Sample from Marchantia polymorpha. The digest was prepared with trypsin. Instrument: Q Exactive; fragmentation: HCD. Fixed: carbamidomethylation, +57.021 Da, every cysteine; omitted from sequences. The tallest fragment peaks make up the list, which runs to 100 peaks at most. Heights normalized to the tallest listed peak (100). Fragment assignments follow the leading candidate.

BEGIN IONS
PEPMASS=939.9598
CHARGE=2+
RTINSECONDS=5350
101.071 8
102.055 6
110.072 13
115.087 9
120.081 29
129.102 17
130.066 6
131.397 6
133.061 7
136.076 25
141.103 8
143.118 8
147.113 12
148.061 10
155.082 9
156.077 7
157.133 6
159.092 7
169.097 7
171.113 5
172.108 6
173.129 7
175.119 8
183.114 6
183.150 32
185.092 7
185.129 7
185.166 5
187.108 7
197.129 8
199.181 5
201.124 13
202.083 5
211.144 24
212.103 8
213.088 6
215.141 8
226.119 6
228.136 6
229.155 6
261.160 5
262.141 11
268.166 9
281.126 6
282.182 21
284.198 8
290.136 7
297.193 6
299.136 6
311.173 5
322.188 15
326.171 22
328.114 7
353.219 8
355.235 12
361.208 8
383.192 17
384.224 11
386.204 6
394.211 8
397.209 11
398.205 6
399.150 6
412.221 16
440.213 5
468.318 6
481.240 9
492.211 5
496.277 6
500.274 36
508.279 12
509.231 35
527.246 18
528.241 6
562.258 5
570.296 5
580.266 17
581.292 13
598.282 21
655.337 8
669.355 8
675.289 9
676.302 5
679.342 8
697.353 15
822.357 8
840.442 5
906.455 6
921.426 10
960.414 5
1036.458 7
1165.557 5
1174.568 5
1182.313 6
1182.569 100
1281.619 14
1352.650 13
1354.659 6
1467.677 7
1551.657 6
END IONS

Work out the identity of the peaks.
y_10 1182.569, b_6-H2O 509.231, immonium F 120.081, int(PLD) 326.171, b_7 598.282, b_6 527.246, b_7-H2O 580.266, y_1-H2O 129.102, int(GPLD) 383.192, b_5 412.221, b_8 697.353, y_11 1281.619, y_12 1352.650, y_1 147.113, y_4 508.279, a_5 384.224, y_2 262.141, int(PLDA) 397.209, int(GPL) 268.166, b_5-H2O 394.211, int(GGP) 212.103, b_8-H2O 679.342, y_5 655.337, y_3 361.208, a_8 669.355, int(PDD) 328.114, y_13 1467.677, int(PLDAV) 496.277, b_4-H2O 281.126, b_4 299.136, b_3 202.083, y_10-NH3 1165.557

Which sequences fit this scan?
* SGGPLDAVPDDSLFFVDK	confident

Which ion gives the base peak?
m/z 1182.569 is labelled y_10, which refers to the last 10 residues (PDDSLFFVDK), charge 1+.

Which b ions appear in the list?
b3, b4, b5, b6, b7 and b8.

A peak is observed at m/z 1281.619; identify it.
m/z: 1281.619 | Ion: y_11 | Description: the last 11 residues (VPDDSLFFVDK), charge 1+